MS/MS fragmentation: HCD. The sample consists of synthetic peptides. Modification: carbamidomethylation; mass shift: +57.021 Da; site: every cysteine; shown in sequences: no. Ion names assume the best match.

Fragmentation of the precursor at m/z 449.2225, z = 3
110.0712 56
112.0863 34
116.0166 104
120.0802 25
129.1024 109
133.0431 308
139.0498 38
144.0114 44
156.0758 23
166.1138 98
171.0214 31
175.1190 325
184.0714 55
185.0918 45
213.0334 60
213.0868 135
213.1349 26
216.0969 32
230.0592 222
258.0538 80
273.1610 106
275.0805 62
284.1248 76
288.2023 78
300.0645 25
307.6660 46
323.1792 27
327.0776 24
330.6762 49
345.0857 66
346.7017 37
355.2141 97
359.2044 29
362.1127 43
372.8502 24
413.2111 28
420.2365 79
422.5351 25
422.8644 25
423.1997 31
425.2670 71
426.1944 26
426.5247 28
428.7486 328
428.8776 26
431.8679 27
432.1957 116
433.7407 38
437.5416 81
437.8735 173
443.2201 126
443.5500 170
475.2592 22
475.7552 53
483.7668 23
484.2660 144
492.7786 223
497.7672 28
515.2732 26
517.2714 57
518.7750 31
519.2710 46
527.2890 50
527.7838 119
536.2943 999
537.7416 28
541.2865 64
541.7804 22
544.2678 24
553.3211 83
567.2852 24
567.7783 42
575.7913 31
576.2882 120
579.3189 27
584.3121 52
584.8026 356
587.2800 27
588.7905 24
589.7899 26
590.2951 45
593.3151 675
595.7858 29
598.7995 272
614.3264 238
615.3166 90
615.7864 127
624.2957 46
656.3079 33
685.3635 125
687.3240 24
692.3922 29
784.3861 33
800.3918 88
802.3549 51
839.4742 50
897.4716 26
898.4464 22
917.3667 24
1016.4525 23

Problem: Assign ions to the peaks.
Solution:
mz,ion
175.1190,y1
288.2023,y2
213.1349,y3++
553.3211,y4
355.2141,y5++
428.7486,y6++
492.7786,y7++
536.2943,y8++
593.3151,y9++
275.0805,b2
362.1127,b3
692.3922,y5-NH3
346.7017,y5-NH3++
420.2365,y6-NH3++
484.2660,y7-NH3++
527.2890,y8-H2O++
527.7838,y8-NH3++
584.3121,y9-H2O++
584.8026,y9-NH3++
258.0538,b2-NH3
345.0857,b3-NH3
133.0431,a1
443.2201,precursor-H2O+++
443.5500,precursor-NH3+++
216.0969,int. SQ
519.2710,int. SQFR
110.0712,imm. H
112.0863,imm. R-NH3
120.0802,imm. F

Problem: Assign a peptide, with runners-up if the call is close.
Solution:
- CNSQFRQHLR | 99%

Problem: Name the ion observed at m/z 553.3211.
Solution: mz=553.3211; ion=y4; description=the last 4 residues (QHLR), charge 1+